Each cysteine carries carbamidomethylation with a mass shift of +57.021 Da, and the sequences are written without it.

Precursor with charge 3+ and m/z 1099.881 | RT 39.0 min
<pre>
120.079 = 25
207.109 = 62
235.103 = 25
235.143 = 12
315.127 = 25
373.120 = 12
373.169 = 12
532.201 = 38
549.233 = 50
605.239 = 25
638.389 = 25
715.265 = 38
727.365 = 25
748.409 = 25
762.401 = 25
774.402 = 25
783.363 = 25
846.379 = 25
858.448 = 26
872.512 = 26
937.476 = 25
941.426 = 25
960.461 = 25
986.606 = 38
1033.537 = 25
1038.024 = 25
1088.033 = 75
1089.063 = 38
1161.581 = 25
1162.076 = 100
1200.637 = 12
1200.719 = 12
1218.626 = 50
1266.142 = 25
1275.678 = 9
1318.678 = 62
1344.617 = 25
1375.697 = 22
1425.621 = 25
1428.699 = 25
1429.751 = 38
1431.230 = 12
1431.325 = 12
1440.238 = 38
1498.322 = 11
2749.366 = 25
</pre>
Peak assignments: 120.079 [Imm-F] | 207.109 [a2] | 235.103 [b2] | 315.127 [int(ANE)] | 532.201 [b5-NH3] | 549.233 [b5] | 638.389 [y5] | 846.379 [b8-NH3] | 858.448 [y15++] | 872.512 [y7] | 937.476 [y17++] | 1088.033 [y20++] | 1161.581 [y21++] | 1266.142 [y23-NH3++] | 1431.230 [y26-NH3++] | 2749.366 [y25]
Leading candidate: SFANENSLLFTEASALSSDNVDLSFHQLLK, probability 90%
Formula: C146H225N37O50
Theoretical neutral mass: 3296.6201 Da
Intensity explained: 38%
Order not fixed by the main ion series: S1-F2, A3-E5, N6-L9, T11-A13, S14-A15, L16-L23, S24-F25, H26-K30

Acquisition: Recorded for this sample: organism: Schwanniomyces etchellsii; strain: CECT 11406; material: yeast cells. Protease used: trypsin. For these measurements the instrument was TripleTOF 6600+.